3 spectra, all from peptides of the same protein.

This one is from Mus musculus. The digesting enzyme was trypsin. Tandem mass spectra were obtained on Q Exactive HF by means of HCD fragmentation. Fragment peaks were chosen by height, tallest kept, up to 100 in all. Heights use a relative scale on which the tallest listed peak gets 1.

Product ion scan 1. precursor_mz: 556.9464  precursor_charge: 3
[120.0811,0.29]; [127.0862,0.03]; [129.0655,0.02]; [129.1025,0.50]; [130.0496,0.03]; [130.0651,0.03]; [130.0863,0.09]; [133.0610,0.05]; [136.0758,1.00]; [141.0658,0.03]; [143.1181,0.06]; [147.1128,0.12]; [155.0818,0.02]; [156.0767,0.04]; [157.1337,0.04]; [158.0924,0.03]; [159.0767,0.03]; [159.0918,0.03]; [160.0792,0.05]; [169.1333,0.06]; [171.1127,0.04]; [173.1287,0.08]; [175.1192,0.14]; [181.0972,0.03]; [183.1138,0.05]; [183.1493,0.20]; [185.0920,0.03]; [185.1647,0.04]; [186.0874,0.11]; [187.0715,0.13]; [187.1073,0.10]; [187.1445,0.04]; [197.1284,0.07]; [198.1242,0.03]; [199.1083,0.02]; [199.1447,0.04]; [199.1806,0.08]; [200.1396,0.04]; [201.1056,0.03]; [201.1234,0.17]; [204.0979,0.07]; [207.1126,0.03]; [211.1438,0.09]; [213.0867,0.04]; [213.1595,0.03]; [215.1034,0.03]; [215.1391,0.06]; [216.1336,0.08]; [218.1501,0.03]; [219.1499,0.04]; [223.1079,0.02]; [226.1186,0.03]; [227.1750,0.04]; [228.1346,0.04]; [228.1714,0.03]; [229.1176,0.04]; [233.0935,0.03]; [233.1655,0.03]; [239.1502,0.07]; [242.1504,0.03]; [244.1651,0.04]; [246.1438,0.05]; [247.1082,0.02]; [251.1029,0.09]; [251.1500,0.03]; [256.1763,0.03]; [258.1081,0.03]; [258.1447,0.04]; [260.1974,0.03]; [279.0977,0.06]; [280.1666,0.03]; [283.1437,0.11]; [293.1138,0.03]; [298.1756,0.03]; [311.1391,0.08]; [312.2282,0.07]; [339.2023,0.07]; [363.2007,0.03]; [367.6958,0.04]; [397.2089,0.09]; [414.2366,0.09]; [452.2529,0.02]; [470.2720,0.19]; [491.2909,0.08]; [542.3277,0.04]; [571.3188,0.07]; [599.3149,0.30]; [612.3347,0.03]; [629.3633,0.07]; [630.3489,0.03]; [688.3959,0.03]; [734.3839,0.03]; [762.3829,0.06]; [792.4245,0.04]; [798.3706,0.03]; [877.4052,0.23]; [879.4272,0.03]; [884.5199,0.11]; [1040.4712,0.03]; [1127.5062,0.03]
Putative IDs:
1) VRVDEYDYSKPIQG, 0.99
Matched peaks:
120.0811 → b2-NH3++
136.0758 → imm(Y)
186.0874 → y2-H2O
187.0715 → y2-NH3
204.0979 → y2
239.1502 → b2-NH3
256.1763 → b2
339.2023 → int PIQ
397.2089 → y4-NH3
414.2366 → y4
470.2720 → b4
542.3277 → y5
571.3188 → a5
599.3149 → b5
612.3347 → y6-NH3
629.3633 → y6
734.3839 → a6
762.3829 → b6
792.4245 → y7
877.4052 → b7
1040.4712 → b8
1127.5062 → b9

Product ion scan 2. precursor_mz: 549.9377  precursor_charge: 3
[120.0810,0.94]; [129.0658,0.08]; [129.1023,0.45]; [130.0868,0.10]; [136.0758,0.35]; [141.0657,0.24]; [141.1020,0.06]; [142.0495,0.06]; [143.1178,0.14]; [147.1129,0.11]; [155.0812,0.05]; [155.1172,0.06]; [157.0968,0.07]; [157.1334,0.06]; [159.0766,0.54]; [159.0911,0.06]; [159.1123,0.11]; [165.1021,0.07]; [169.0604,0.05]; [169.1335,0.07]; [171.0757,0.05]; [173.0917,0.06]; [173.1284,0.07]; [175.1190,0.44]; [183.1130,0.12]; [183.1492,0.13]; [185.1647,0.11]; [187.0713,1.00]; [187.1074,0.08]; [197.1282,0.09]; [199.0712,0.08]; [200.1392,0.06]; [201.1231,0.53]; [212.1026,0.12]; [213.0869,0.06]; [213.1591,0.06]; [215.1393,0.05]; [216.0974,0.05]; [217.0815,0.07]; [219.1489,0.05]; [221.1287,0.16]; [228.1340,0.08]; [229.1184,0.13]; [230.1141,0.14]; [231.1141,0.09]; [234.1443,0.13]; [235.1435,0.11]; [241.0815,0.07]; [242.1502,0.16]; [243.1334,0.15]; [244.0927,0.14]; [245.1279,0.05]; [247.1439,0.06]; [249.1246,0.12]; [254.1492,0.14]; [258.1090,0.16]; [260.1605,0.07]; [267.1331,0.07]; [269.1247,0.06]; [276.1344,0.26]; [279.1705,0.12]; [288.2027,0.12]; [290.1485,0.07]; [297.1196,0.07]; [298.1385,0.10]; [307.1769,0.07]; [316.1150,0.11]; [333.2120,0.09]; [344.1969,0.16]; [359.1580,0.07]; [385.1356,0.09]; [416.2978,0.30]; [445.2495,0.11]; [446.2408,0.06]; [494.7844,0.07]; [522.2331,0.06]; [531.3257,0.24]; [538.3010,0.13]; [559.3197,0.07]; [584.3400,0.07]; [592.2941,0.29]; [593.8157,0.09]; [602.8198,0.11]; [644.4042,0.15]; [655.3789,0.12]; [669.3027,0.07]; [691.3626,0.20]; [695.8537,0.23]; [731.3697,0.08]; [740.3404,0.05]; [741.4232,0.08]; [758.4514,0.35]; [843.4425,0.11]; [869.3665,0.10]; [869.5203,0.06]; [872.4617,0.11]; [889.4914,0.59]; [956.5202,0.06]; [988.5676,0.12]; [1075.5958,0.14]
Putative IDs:
1) AN[Deamidated]AGEESVMNLDKLR, 0.95
Matched peaks:
159.0766 → a2
169.0604 → b2-H2O
175.1190 → y1
187.0713 → b2
200.1392 → y3-NH3++
230.1141 → a3
241.0815 → b3-NH3
244.0927 → int N[Deamidated]AG
258.1090 → b3
288.2027 → y2
297.1196 → b4-H2O
316.1150 → int GEE
416.2978 → y3
445.2495 → y7++
494.7844 → y8++
531.3257 → y4
538.3010 → y9++
593.8157 → y10-H2O++
602.8198 → y10++
644.4042 → y5
695.8537 → y12++
731.3697 → y13++
741.4232 → y6-NH3
758.4514 → y6
872.4617 → y7-NH3
889.4914 → y7
988.5676 → y8
1075.5958 → y9

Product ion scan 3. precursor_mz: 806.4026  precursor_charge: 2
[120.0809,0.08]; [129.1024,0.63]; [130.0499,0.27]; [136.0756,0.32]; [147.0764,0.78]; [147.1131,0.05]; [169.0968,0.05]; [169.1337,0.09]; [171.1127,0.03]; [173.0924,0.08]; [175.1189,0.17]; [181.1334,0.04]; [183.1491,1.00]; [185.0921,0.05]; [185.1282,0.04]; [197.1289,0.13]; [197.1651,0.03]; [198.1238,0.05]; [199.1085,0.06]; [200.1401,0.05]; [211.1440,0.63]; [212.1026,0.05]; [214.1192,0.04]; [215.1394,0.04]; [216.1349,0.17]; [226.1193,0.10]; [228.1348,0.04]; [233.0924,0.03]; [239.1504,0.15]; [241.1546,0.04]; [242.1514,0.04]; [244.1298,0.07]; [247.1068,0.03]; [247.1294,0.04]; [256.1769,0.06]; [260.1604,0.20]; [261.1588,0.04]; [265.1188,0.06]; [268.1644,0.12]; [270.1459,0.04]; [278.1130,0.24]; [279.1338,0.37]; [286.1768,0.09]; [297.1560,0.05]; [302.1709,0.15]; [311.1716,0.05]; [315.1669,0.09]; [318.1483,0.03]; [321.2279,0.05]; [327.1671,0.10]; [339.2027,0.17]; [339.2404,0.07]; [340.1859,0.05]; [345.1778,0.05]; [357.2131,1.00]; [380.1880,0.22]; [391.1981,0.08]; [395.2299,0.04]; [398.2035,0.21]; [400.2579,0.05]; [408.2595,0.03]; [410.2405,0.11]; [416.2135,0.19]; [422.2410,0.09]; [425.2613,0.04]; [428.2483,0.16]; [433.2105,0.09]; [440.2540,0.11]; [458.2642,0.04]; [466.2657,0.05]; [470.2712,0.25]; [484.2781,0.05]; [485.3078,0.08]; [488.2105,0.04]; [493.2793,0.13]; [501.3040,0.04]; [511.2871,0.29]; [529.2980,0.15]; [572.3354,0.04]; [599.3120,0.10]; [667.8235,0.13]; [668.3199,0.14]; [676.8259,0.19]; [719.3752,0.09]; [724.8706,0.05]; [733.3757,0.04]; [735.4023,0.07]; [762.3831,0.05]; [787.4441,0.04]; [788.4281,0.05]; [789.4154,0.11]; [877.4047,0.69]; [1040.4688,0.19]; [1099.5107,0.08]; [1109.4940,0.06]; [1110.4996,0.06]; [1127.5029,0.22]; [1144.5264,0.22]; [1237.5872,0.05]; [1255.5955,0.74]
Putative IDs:
1) VRVDEYDYSKPIQ, 0.99
Matched peaks:
130.0499 → y1-NH3
136.0756 → imm(Y)
147.0764 → y1
183.1491 → int PI-CO
198.1238 → int SK-H2O
211.1440 → int PI
216.1349 → int SK
239.1504 → b2-NH3
242.1514 → y2-H2O
256.1769 → b2
260.1604 → y2
339.2027 → y3-H2O
339.2404 → int KPI
340.1859 → y3-NH3
357.2131 → y3
470.2712 → b4
485.3078 → y4
572.3354 → y5
599.3120 → b5
667.8235 → b11-H2O++
668.3199 → b11-NH3++
676.8259 → b11++
733.3757 → b12++
735.4023 → y6
762.3831 → b6
877.4047 → b7
1040.4688 → b8
1099.5107 → a9
1109.4940 → b9-H2O
1110.4996 → b9-H2O M+1
1127.5029 → b9
1237.5872 → b10-H2O
1255.5955 → b10

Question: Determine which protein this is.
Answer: Succinate dehydrogenase [ubiquinone] flavoprotein subunit, mitochondrial (Sdha, Q8K2B3).

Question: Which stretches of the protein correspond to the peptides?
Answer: ANAGEESVMNLDKLR (486-500), VRVDEYDYSKPIQ (599-611), VRVDEYDYSKPIQG (599-612).

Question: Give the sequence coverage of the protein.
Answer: 29 of the 664 residues, or 4%.